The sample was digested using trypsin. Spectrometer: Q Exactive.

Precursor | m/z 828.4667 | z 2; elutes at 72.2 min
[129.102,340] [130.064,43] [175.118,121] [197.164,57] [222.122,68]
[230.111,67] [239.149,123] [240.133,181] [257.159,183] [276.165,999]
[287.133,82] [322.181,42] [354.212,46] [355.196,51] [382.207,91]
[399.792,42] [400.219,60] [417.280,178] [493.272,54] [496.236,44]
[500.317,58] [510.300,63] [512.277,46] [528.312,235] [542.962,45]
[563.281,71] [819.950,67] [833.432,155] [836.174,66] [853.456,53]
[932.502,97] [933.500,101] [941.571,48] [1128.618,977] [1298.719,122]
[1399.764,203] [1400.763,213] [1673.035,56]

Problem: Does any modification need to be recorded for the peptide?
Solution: No modification to report.

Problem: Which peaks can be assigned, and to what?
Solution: 175.118 is y1+; 230.111 is QT internal; 239.149 is b2-H2O+; 240.133 is b2-NH3+; 257.159 is b2+; 276.165 is y2+; 287.133 is QTG internal; 400.219 is QTGL internal; 500.317 is a5+; 510.300 is b5-H2O+; 528.312 is b5+; 819.950 is parent-NH3++; 833.432 is y7+; 932.502 is y8+; 933.500 is y8+ 13C; 1128.618 is y10+; 1298.719 is y12+; 1399.764 is y13+; 1400.763 is y13+ 13C

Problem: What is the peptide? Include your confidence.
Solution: KQTGLPVVSEILDTR
Certainty: 0.99

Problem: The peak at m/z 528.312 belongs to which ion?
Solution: m/z 528.312: b5+, the first 5 residues (KQTGL), charge 1+.